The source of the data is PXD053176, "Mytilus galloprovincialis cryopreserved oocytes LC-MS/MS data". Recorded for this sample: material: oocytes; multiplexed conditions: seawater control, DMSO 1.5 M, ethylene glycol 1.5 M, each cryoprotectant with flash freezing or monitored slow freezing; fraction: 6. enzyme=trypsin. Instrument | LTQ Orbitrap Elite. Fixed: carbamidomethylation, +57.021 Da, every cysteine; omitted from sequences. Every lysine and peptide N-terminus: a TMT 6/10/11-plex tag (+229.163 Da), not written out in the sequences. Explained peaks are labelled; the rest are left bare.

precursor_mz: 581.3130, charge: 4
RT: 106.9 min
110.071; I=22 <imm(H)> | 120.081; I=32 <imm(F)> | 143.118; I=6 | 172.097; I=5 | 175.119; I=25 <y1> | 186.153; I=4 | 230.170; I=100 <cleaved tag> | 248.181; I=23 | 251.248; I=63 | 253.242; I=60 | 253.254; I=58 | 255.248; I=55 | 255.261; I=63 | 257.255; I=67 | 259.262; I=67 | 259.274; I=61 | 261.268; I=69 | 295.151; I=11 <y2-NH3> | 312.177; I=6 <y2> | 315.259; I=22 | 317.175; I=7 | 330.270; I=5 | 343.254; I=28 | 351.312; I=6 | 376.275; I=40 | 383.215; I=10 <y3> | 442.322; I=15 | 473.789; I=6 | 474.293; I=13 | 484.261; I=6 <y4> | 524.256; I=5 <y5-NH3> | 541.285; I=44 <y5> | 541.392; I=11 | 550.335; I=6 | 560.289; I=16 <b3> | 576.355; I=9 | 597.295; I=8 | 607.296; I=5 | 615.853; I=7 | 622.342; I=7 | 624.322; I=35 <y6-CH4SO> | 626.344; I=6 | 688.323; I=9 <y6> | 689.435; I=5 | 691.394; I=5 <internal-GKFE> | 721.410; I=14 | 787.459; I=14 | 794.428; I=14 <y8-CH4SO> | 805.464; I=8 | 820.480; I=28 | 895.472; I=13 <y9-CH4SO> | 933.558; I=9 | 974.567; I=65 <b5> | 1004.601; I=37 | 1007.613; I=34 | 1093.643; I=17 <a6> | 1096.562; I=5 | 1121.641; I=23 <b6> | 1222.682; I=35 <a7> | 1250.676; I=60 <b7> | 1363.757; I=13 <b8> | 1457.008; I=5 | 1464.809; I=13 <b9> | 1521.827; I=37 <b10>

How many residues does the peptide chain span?
A total of 17 residues.

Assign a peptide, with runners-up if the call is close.
TNDGKFEITGIM(ox)GTAHR - secure, 99%

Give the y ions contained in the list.
y1, y2, y3, y4, y5 and y6.

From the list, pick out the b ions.
b3, b5, b6, b7, b8, b9 and b10.